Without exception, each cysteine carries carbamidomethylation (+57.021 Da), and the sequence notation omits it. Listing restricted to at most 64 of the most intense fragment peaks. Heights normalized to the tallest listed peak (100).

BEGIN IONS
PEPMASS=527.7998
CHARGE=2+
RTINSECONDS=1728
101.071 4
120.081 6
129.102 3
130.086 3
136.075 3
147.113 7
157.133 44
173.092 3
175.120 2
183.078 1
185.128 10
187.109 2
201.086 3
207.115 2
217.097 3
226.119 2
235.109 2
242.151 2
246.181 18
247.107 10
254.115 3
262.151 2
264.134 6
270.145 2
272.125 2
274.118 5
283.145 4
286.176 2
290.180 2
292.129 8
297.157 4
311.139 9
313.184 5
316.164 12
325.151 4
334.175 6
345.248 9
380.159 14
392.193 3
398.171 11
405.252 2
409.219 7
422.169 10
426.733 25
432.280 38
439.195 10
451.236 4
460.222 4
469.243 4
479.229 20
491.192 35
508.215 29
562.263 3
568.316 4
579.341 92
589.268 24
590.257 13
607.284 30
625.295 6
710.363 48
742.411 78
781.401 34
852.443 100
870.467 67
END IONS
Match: AIQYFSVVK
Confidence in the match: 99%
Theoretical neutral mass: 1053.5859 Da
Error: -0.8 ppm
Cleavages seen: 7 of 8
Neutral mass: 1053.585 Da
Marked peaks:
- 101.071: immonium Q
- 120.081: immonium F
- 129.102: y1-H2O
- 130.086: y1-NH3
- 136.075: immonium Y
- 147.113: y1
- 157.133: a2
- 185.128: b2
- 187.109: internal SV
- 217.097: internal FS-H2O
- 235.109: internal FS
- 242.151: internal IQ
- 246.181: y2
- 264.134: internal QY-CO
- 283.145: internal YF-CO
- 286.176: internal SVV
- 290.180: y5(2+)
- 292.129: internal QY
- 311.139: internal YF
- 313.184: b3
- 316.164: internal FSV-H2O
- 334.175: internal FSV
- 345.248: y3
- 380.159: internal YFS-H2O
- 398.171: internal YFS
- 426.733: y7-H2O(2+)
- 432.280: y4
- 439.195: internal QYF
- 579.341: y5
- 710.363: b6
- 742.411: y6
- 870.467: y7

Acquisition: Species sampled: Polytomella sp. SAG 198.80. The sample was digested using trypsin. Mass spectrometer used: Q Exactive HF.